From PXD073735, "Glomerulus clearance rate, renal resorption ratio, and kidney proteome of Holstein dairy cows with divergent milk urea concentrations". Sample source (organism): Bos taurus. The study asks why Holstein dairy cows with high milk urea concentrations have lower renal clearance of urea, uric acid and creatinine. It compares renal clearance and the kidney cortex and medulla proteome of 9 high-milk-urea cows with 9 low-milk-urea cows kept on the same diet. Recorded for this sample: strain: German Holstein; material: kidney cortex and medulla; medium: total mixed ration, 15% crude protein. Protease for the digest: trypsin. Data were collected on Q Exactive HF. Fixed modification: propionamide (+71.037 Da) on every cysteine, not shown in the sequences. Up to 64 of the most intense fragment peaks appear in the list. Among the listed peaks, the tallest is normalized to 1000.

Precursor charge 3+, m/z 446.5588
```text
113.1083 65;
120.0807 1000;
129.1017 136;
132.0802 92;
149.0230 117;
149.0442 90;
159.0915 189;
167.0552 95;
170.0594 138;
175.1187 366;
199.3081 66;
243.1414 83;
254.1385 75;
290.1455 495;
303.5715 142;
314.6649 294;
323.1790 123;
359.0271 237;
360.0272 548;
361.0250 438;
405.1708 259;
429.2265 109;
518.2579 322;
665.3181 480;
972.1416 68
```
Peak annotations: immonium F (120.0807) | immonium W (159.0915) | y1 (175.1187) | y2 (290.1455) | y3 (405.1708) | b3 (429.2265) | y4 (518.2579) | y5 (665.3181)
Assignment: WKNPFFLDDR
Probability: 99%
Mods: none; Calculated monoisotopic mass: 1336.6564 Da; Precursor error: -1.4 ppm; Intensity explained: 53%; Measured neutral mass: 1336.655 Da